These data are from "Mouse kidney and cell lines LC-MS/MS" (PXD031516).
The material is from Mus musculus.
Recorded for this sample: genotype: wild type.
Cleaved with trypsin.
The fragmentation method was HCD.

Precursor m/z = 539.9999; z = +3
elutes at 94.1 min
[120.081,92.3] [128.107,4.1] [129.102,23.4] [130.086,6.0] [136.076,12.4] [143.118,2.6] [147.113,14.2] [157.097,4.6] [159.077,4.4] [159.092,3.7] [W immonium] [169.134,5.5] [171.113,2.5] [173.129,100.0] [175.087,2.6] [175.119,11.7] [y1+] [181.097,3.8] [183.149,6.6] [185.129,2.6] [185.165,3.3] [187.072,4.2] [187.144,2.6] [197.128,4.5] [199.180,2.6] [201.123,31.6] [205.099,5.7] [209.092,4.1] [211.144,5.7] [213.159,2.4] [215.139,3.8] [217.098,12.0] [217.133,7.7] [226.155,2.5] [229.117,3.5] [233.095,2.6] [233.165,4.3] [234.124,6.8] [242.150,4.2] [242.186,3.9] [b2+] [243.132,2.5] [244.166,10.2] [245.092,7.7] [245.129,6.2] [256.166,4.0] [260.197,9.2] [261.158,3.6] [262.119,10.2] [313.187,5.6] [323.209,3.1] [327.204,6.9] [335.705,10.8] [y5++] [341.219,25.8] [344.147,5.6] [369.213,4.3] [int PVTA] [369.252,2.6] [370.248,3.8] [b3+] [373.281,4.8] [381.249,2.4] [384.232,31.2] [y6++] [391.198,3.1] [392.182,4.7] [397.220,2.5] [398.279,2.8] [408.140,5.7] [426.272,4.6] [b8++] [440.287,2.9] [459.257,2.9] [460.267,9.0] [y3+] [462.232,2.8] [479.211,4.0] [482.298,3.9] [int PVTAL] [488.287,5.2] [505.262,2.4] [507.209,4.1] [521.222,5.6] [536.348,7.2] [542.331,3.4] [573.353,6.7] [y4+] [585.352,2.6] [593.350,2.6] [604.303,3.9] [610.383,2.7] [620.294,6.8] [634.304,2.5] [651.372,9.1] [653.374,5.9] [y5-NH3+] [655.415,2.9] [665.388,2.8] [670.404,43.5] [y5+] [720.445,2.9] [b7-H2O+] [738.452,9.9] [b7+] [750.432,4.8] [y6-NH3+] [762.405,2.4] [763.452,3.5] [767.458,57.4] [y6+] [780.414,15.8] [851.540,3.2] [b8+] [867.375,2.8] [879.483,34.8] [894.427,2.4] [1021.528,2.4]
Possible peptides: {"IKQPVTALPPLWVR": "99%"}
Modifications: none; Elemental formula: C78H128N20O17; Matched intensity: 25%; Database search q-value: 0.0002; Stretches of unproven order: I1-K2, P4-A7, W12-V13